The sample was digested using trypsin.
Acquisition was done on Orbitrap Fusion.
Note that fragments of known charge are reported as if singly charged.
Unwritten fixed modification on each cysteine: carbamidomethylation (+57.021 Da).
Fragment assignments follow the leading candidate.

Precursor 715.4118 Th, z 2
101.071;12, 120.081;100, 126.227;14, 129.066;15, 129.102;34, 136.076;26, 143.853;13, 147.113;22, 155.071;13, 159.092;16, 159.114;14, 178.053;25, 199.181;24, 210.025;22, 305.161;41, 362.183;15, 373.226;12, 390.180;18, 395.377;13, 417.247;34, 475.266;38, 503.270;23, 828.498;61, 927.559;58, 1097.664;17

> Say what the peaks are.
147.113 = y1 +K; 417.247 = y4 +AAQ; 828.498 = y8; 927.559 = y9 +V; 1097.664 = y11 +GI; 129.066 = b2 +AG; 390.180 = b5 +GFG; 503.270 = b6 +I; 129.102 = y1-18; 101.071 = a2; 362.183 = a5; 475.266 = a6; 120.081 = immonium F

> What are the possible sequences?
AGGFGIVIGQLAAQK 0.99

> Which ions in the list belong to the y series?
y1, y4, y8, y9 and y11.

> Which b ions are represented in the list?
b2, b5 and b6.